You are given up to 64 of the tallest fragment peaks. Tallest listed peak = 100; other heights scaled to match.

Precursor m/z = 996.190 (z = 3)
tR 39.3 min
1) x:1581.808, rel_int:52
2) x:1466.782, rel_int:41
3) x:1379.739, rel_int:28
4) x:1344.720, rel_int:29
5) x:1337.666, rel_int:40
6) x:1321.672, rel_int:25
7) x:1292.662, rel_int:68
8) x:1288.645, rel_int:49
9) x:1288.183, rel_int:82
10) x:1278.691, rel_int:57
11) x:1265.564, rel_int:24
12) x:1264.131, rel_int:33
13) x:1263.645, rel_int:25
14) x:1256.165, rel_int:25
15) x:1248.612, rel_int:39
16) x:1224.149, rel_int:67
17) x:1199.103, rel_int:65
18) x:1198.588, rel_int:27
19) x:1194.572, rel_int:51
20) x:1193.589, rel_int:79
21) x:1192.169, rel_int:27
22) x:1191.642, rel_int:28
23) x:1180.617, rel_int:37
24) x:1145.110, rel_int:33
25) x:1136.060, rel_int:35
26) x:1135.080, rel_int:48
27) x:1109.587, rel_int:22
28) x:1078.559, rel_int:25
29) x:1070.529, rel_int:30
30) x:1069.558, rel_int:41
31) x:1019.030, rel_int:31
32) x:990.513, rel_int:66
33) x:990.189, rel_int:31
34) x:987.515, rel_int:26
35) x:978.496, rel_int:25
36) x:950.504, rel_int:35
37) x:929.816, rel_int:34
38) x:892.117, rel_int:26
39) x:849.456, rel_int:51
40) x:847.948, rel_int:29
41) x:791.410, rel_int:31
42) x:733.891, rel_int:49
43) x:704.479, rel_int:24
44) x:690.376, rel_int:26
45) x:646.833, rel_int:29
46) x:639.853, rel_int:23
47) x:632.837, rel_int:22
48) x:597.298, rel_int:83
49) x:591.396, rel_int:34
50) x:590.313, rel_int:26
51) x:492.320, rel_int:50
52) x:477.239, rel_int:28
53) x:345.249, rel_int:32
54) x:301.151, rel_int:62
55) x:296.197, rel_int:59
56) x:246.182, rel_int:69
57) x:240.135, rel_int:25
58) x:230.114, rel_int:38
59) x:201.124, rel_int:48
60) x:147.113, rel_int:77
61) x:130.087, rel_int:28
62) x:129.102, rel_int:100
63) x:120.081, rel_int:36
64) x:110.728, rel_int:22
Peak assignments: y1 147.113 | y2 246.182 | y3 345.249 | y4 492.320 | y5 591.396 | y5++ 296.197 | y6 704.479 | y10 1191.642 | y11 1278.691 | y11++ 639.853 | y12 1379.739 | y12++ 690.376 | y13 1466.782 | y13++ 733.891 | y14 1581.808 | y14++ 791.410 | y15++ 847.948 | y18++ 990.513 | y19++ 1019.030 | y20++ 1069.558 | y21++ 1135.080 | y22++ 1199.103 | y23++ 1263.645 | b2 201.124 | b5 590.313 | b7 849.456 | b8 950.504 | b10 1078.559 | b11 1193.589 | b11++ 597.298 | b12 1292.662 | b12++ 646.833 | b22++ 1198.588 | b24++ 1321.672 | y1-H2O 129.102 | y1-NH3 130.087 | precursor-H2O+++ 990.189 | TGA internal 230.114 | SLFE internal 477.239 | immonium F 120.081
First choice: ISLFEKMTGADVIDSTSDDEKIVFVVK [99%]
Modified residues: none; Molecular formula: C133H216N30O45S; Calculated mass: 2985.5257 Da; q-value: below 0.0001; Protein match: Probable transcription termination protein NusA (nusA, Q6LXI5); Residues: 13-39; Taxon: Methanococcus maripaludis; Observed mass: 2985.548 Da; Order taken from the database: I1-S2, L3-F4, D18-K21

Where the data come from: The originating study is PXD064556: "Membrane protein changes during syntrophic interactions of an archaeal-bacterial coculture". The study covers Nitratidesulfovibrio vulgaris str. Hildenborough and Methanococcus maripaludis S2. The sample: treatment: monoculture; material: whole cells; medium: CCMA medium, anaerobic, 37 °C; time: stationary phase. Peptides were generated by digestion with trypsin. How were the spectra acquired? On Orbitrap Exploris 480, using HCD.